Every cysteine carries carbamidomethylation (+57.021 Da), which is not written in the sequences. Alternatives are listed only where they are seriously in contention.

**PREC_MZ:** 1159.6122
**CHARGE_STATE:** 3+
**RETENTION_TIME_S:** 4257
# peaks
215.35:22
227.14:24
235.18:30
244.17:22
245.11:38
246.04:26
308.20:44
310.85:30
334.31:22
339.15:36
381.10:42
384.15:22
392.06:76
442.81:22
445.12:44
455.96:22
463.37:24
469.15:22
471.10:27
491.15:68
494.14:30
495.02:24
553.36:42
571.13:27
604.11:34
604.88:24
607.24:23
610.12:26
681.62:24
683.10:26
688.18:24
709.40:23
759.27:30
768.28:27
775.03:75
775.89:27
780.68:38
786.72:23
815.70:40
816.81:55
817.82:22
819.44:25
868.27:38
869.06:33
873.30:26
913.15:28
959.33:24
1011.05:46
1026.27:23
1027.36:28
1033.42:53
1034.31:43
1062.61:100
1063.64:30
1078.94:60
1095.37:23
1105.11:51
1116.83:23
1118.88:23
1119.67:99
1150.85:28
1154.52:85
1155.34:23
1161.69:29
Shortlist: {"EDFVLPGYRDVPQLIWHGLPLYQAFLFSR": 0.90}
Modified residues: none
Elemental formula: C168H242N40O41
Calculated mass: 3475.8081 Da
Explained intensity: 22%
Cleavages seen: 9 of 28
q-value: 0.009
Source protein: Pyruvate dehydrogenase E1 component subunit alpha (pdhA, P21881)
Position in protein: 98-126
Species: Bacillus subtilis
Order not fixed by the main ion series: P6-L14, I15-W16, G18-L19, P20-R29
Peak labels:
- 244.17: y2-H2O
- 245.11: b2
- 392.06: b3
- 491.15: b4
- 604.11: b5
- 775.03: y13(2+)
- 815.70: b14(2+)
- 868.27: y7 or y14(2+)
- 1033.42: b17(2+)
- 1116.83: y28(3+)
- 1118.88: b19(2+)

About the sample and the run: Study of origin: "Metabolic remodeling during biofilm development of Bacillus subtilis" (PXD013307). Source species: Bacillus subtilis subsp. subtilis NCIB 3610 = ATCC 6051 = DSM 10. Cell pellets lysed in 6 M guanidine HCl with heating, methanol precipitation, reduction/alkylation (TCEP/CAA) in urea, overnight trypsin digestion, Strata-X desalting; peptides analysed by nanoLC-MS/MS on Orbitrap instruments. Proteins were digested with trypsin. The data were collected using HCD fragmentation. Fragment masses are of low resolution, good to about 0.5 m/z.